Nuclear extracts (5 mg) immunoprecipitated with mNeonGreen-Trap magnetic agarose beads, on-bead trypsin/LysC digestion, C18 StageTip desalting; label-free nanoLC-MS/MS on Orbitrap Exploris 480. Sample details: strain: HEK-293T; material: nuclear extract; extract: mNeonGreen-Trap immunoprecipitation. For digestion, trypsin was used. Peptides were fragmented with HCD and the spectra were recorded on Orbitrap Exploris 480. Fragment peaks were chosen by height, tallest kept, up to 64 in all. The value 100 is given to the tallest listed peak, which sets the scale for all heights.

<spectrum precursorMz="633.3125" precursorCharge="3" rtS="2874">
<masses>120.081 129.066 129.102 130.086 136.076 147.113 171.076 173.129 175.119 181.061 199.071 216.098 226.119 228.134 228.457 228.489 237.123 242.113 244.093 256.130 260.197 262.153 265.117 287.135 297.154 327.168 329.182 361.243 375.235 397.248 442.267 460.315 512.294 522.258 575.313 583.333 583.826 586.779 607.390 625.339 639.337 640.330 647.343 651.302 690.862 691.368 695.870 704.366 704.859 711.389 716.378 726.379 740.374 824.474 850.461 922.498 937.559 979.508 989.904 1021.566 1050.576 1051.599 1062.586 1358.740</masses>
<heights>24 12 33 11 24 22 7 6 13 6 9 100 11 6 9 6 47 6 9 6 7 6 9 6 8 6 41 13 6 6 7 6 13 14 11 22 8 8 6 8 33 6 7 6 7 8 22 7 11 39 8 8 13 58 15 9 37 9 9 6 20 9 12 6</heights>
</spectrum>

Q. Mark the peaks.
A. 147.113 [y1 +K]; 260.197 [y2 +I]; 922.498 [y8]; 1021.566 [y9 +V]; 575.313 [y10++ +Q]; 695.870 [y13++ +PGS]; 265.117 [b2 +TY]; 129.102 [y1-H2O]; 130.086 [y1-NH3]; 237.123 [a2]; 242.113 [int. PGS]; 120.081 [immonium F]; 136.076 [immonium Y]

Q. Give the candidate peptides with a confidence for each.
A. TYNEPGSQVFKDANSIK
Reliability: confident, 99%
Other contenders: none found
Probable co-eluting peptide: TNLLLQAHLSR/2 at m/z 633.37, with 175.119 [y1]; 216.098 [b2]; 329.182 [b3]; 375.235 [y3]; 442.267 [b4]; 512.294 [y4]; 583.333 [y5]; 711.389 [y6]; 824.474 [y7]; 937.559 [y8]